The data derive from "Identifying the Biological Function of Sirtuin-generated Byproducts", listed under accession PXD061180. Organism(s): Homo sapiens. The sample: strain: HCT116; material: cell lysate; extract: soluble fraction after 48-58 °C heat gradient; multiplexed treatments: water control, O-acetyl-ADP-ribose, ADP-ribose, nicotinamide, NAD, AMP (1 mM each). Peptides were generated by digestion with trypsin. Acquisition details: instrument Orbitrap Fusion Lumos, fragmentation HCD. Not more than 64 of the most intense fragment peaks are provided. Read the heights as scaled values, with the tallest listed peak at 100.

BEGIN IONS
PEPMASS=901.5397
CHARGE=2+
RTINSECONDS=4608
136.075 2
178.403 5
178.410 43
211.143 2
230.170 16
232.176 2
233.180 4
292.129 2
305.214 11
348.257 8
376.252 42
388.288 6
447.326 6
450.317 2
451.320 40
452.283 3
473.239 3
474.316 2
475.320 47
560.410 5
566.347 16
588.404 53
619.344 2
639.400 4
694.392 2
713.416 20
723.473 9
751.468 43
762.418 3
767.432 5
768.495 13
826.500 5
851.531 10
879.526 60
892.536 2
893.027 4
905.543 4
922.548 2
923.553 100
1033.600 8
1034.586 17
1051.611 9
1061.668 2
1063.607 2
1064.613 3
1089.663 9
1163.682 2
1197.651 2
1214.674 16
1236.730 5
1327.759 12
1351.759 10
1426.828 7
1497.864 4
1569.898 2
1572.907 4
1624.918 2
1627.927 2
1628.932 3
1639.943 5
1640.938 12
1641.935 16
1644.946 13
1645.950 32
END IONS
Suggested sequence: (tmtpro)-AVLYQPLFDK(tmtpro), probability 99%
Mods: a TMTpro tag on the N-terminus and a TMTpro tag on K10 | Chemical formula: C74[13C]14H138N14[15N]4O21 | Precursor error: +0.7 ppm | Intensity explained: 73% | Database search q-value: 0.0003 | Source protein: Nucleosome assembly protein 1-like 1 (NAP1L1, P55209) | Protein positions: 107-116 | Species: Homo sapiens | Precursor neutral mass: 1801.065 Da | Stretches of unproven order: none
Fragment assignments: 136.075 immonium Y, 211.143 int. PL, 292.129 int. YQ, 305.214 whole tag, 348.257 a1, 376.252 b1, 447.326 a2, 451.320 y1, 473.239 int. PLFD, 475.320 b2, 560.410 a3, 566.347 y2, 588.404 b3, 713.416 y3, 723.473 a4, 751.468 b4, 826.500 y4, 851.531 a5, 879.526 b5, 892.536 parent-H2O²⁺, 893.027 parent-NH3²⁺, 905.543 y5-H2O, 923.553 y5, 1033.600 y6-H2O, 1034.586 y6-NH3, 1051.611 y6, 1061.668 a7, 1089.663 b7, 1197.651 y7-NH3, 1214.674 y7, 1236.730 b8, 1327.759 y8, 1351.759 b9, 1426.828 y9